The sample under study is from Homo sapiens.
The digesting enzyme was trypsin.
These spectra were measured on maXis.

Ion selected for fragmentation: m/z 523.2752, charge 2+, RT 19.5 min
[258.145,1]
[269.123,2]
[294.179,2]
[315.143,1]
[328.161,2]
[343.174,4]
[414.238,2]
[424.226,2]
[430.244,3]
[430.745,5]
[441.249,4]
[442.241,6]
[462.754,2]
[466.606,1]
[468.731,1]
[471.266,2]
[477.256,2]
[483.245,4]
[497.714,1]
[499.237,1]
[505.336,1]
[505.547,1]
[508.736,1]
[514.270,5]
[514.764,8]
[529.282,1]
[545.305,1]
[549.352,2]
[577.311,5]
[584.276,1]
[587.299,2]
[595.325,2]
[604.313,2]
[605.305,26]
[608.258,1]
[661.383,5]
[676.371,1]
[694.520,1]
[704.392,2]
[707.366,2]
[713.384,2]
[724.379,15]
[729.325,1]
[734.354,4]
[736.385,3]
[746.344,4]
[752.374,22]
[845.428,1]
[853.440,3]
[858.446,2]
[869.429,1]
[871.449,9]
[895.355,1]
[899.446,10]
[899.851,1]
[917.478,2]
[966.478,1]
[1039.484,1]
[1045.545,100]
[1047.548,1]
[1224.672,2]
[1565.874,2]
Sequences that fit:
#1 (+57.02)-ERVYFFK	toss-up, 50%
#2 E(+57.02)RVYFFK	long shot, 35%
Positional isomers that this scan does not fully resolve.
Source protein: Vitronectin (VTN, P04004)
Protein positions: 269-275
What each peak is for the first candidate:
294.179,y2
441.249,y3
604.313,y4
430.244,y6++
343.174,b2
442.241,b3
605.305,b4
752.374,b5
899.446,b6
424.226,b3-H2O
587.299,b4-H2O
734.354,b5-H2O
577.311,a4
724.379,a5
871.449,a6
514.270,p-H2O++
514.764,p-NH3++
1045.545,p